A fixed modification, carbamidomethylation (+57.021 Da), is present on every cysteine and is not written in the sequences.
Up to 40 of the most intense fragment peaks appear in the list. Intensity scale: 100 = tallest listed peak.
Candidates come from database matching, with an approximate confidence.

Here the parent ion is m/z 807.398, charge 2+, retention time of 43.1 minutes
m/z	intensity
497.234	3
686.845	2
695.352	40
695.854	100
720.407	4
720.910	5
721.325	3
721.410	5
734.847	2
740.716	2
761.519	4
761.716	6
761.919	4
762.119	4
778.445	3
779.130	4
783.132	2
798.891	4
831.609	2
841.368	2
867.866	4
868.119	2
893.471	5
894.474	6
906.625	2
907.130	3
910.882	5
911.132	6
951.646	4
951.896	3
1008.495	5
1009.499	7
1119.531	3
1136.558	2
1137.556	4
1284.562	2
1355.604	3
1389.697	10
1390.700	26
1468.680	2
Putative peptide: SHPGVQN[Deamidated]DGNYLALK (90%)
Modifications: deamidation on N7 | Formula: C70H108N20O24 | Theoretical neutral mass: 1612.7845 Da | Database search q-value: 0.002 | Protein's organism: Homo sapiens | Observed mass: 1612.781 Da
Labelled peaks: 695.35: y13^2+, 1389.70: y13, 894.47: y8 isotope, 893.47: y8, 1008.50: y9, 798.89: precursor-NH3^2+, 778.45: y7, 1119.53: y10-NH3, 497.23: int. PGVQN[Deamidated], 721.33: b7, 1136.56: y10, 686.85: y13-NH3^2+

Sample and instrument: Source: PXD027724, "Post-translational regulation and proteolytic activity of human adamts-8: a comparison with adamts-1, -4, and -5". Species sampled: Homo sapiens. The sample: material: recombinant osteopontin in vitro digest; treatment: ADAMTS8 digestion. Enzyme: trypsin. Instrument used: Orbitrap Fusion Lumos. Fragmentation used: CID.